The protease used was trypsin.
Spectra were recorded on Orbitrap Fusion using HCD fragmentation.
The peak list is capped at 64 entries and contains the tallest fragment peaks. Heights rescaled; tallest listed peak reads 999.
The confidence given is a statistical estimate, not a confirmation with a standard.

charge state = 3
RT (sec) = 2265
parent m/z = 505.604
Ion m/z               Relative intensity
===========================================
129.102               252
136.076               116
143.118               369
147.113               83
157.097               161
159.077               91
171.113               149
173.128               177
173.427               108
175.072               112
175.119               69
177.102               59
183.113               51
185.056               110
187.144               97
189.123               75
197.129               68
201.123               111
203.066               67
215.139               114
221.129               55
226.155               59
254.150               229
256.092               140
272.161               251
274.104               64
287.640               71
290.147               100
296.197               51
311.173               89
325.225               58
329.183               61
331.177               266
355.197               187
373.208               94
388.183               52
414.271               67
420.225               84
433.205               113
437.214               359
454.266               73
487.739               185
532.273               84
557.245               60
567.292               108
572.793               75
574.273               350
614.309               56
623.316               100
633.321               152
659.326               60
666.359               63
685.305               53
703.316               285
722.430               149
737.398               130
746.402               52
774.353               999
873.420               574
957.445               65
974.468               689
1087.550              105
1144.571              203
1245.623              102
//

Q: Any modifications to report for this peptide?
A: Nope.

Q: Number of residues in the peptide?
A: Its length is 14 residues.

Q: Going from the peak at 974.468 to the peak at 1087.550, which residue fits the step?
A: The spacing comes out at 113.082. That corresponds to leucine or isoleucine (L/I), residue mass 113.084.

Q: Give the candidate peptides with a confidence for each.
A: VGLTGLTVAEHFRD - 0.99

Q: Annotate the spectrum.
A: 290.147 is y2 | 437.214 is y3 | 574.273 is y4 | 287.640 is y4^2 | 703.316 is y5 | 774.353 is y6 | 873.420 is y7 | 974.468 is y8 | 487.739 is y8^2 | 1087.550 is y9 | 1144.571 is y10 | 572.793 is y10^2 | 1245.623 is y11 | 623.316 is y11^2 | 157.097 is b2 | 557.245 is y4-NH3 | 685.305 is y5-H2O | 957.445 is y8-NH3 | 614.309 is y11-H2O^2 | 129.102 is a2 | 143.118 is internal GL-CO | 159.077 is internal TG | 171.113 is internal GL | 173.128 is internal TV-CO | 183.113 is internal TV-H2O | 187.144 is internal LT-CO | 197.129 is internal LT-H2O | 201.123 is internal TV | 215.139 is internal LT | 254.150 is internal GLT-H2O | 272.161 is internal GLT | 329.183 is internal GLTG | 373.208 is internal TGLT